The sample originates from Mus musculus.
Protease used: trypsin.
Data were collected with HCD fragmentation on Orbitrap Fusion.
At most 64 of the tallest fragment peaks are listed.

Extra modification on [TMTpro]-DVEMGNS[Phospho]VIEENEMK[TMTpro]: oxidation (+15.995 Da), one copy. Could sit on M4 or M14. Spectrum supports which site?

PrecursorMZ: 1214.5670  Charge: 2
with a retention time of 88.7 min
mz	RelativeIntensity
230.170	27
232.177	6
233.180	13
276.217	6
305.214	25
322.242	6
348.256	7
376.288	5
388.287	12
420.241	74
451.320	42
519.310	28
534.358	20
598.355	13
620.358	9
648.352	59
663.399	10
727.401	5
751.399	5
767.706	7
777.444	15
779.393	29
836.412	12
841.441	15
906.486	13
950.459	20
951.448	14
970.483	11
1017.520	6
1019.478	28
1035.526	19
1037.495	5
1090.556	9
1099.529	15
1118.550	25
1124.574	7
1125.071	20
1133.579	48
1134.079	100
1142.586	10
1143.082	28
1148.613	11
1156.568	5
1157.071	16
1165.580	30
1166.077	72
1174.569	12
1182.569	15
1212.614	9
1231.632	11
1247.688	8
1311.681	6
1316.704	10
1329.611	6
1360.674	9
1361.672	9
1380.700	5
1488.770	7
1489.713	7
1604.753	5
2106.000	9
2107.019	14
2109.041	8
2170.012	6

The modification lies on M14, hence [TMTpro]-DVEMGNS[Phospho]VIEENEM[Oxidation]K[TMTpro]. Compatible with b4 at 779.393, y4 at 841.441 and b6 at 950.459: M14. Not compatible: M4.

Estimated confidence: 99%
Matched peaks: 305.214 = intact tag, 420.241 = b1, 451.320 = y1, 519.310 = b2, 534.358 = y2-CH4SO, 598.355 = y2, 620.358 = a3, 648.352 = b3, 663.399 = y3-CH4SO, 727.401 = y3, 751.399 = a4, 777.444 = y4-CH4SO, 779.393 = b4, 836.412 = b5, 841.441 = y4, 906.486 = y5-CH4SO, 950.459 = b6, 970.483 = y5, 1019.478 = b7-H3PO4, 1035.526 = y6-CH4SO, 1099.529 = y6, 1118.550 = b8-H3PO4, 1148.613 = y7-CH4SO, 1165.580 = parent-H3PO4 2+, 1166.077 = parent-H3PO4 2+ iso1, 1182.569 = parent-CH4SO 2+, 1212.614 = y7, 1231.632 = b9-H3PO4, 1247.688 = y8-CH4SO, 1311.681 = y8, 1329.611 = b9, 1360.674 = b10-H3PO4, 1361.672 = b10-H3PO4 iso1, 1380.700 = y9-H3PO4, 1489.713 = b11-H3PO4